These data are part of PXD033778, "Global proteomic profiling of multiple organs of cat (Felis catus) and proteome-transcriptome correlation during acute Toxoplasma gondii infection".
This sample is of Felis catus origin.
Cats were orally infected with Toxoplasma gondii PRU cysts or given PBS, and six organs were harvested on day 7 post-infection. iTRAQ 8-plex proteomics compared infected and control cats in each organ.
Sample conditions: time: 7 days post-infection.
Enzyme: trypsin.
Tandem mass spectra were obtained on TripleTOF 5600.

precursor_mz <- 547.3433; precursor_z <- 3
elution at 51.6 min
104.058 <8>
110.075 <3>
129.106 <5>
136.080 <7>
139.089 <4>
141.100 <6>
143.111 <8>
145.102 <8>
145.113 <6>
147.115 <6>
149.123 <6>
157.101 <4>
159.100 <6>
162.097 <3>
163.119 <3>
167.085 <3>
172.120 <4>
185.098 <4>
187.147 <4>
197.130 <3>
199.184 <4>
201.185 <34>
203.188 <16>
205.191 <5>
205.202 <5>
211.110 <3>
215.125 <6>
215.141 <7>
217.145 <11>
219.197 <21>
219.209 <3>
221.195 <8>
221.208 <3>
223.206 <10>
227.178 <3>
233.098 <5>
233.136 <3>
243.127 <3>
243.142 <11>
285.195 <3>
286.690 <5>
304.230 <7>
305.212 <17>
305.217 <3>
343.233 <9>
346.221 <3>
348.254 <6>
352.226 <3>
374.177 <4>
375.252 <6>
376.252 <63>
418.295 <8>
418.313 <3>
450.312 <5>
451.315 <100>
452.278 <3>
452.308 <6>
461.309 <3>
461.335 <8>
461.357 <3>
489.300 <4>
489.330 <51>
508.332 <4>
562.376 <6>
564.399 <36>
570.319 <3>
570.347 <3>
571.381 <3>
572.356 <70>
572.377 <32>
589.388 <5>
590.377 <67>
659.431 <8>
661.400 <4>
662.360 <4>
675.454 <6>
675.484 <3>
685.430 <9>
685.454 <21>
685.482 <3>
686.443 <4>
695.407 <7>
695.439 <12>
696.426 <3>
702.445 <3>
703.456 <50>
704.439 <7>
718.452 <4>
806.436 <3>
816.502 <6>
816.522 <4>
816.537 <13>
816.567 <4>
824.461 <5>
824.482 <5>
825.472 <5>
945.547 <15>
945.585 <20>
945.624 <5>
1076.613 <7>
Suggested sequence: (itraq8)-AITILEMIK(itraq8)
Match confidence: almost certain, 99%
PTMs: an iTRAQ 8-plex tag on the N-terminus and an iTRAQ 8-plex tag on K9 | Calculated monoisotopic mass: 1639.0204 Da | Error: -7.5 ppm | Intensity explained: 46% | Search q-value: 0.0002 | Protein: Enhancer of polycomb homolog (EPC2, A0ABI7ZBN7) | Location: 244-252 | Taxon: Felis catus | Observed mass: 1639.008 Da | Stretches of unproven order: none
Fragment ions: {"451.315": "y_1", "564.399": "y_2", "695.439": "y_3", "824.482": "y_4", "376.252": "b_1", "489.330": "b_2", "590.377": "b_3", "703.456": "b_4", "816.537": "b_5", "945.585": "b_6", "1076.613": "b_7", "685.454": "b_4-H2O", "348.254": "a_1", "461.335": "a_2", "562.376": "a_3", "305.212": "whole tag"}